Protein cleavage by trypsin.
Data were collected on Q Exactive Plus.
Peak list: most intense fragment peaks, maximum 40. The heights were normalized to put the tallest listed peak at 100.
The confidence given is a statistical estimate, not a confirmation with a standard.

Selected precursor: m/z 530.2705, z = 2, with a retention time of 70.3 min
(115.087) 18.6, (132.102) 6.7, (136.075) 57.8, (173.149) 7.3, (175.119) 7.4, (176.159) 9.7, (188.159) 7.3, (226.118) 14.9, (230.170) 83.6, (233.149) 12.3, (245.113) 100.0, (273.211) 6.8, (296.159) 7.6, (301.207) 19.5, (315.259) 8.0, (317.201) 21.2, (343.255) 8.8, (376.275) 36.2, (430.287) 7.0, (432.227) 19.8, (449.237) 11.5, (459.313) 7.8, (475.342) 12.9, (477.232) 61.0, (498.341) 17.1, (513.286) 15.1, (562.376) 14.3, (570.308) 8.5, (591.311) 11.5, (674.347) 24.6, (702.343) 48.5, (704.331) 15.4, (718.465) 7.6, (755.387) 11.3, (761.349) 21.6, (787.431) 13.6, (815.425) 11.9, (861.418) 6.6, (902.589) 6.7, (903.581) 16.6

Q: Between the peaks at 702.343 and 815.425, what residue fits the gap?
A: Delta = 113.082; match: leucine or isoleucine (L/I) (residue mass 113.084).

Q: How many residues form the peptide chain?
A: It contains 7 residues.

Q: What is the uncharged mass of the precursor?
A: The value is 1058.526 Da, the product of (m/z − 1.00728) and 2.

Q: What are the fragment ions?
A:
| m/z | ion |
|---|---|
| 230.170 | intact tag |
| 245.113 | y2 |
| 317.201 | b1 |
| 449.237 | a2 |
| 477.232 | b2 |
| 674.347 | a4 |
| 702.343 | b4 |
| 787.431 | a5 |
| 815.425 | b5 |

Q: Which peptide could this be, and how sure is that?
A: {"[TMT6plex]-SC[Carbamidomethyl]PQLPE": "90%"}